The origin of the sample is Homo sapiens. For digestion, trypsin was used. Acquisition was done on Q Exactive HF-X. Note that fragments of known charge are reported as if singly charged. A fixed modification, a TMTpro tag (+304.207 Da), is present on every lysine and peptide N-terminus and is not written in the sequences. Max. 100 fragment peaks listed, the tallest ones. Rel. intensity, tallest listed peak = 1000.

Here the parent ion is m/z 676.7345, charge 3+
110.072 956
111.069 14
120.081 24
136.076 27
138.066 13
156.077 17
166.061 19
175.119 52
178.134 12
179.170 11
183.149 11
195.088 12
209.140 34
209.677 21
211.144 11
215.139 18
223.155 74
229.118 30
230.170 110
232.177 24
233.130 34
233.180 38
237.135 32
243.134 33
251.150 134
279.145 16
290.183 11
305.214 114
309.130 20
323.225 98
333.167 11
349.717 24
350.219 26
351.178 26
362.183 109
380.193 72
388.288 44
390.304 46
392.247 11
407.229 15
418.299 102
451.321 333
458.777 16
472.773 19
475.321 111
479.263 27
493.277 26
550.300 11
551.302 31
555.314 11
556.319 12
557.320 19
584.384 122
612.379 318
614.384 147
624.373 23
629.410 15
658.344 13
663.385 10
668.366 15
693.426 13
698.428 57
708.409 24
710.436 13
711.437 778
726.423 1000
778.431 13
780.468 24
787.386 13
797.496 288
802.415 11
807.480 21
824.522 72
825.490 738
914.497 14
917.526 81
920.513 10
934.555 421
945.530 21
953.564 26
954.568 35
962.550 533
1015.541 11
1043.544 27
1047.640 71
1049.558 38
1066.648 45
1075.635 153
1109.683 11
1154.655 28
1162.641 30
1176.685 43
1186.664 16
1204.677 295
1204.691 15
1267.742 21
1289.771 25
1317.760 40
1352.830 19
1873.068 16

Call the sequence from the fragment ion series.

The precursor at m/z 676.7345, charge 3+, has a neutral mass of 2027.182 Da.

The y series is read from the C-terminus and starts from water plus a proton (19.018):
y1 451.321: +432.303 = K(+304.21)
y2 614.384: +163.063 = Y
y3 711.437: +97.053 = P
y4 824.522: +113.085 = L/I
y5 953.564: +129.042 = E
y6 1066.648: +113.084 = L/I
Spacing between the final y ion and MH+: 961.54 = an unread stretch

Take a proton (1.007) as the start and read the b series from the N-terminus:
b1 418.299: +417.292 = L/I with the terminal +304.21
b2 475.321: +57.022 = G
b3 612.379: +137.058 = H
b4 726.423: +114.044 = N
b5 825.490: +99.067 = V
b6 962.550: +137.060 = H
b7 1075.635: +113.085 = L/I
b8 1204.677: +129.042 = E
b9 1317.760: +113.083 = L/I
Final b -> MH+ less water: 692.42 = an unread stretch

Record: peptide IGHNVHLELPYK, matched; mass 2027.181 Da, calculated. Telling L from I takes more than these masses.

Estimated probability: 0.99
Assigned peaks: immonium H = 110.072; immonium Y = 136.076; internal LP-CO = 183.149; internal GH = 195.088; internal VH-CO = 209.140; internal LP = 211.144; internal LE-CO = 215.139; internal HL-CO = 223.155; internal VH = 237.135; internal LE = 243.134; internal HL = 251.150; tag ion = 305.214; internal GHN = 309.130; internal VHL = 350.219; internal HNV = 351.178; internal HLE-H2O = 362.183; internal HLE = 380.193; a1 = 390.304; b1 = 418.299; y1 = 451.321; b6-H2O^2 = 472.773; b2 = 475.321; internal VHLE = 479.263; internal HLEL = 493.277; a3 = 584.384; b3 = 612.379; y2 = 614.384; y3-H2O = 693.426; a4 = 698.428; b4-H2O = 708.409; y3 = 711.437; b4 = 726.423; a5 = 797.496; b5-H2O = 807.480; y4 = 824.522; b5 = 825.490; a6 = 934.555; b6-NH3 = 945.530; y5 = 953.564; b6 = 962.550; a7 = 1047.640; y6 = 1066.648; b7 = 1075.635; a8 = 1176.685; b8-H2O = 1186.664; b8 = 1204.677; a9 = 1289.771; b9 = 1317.760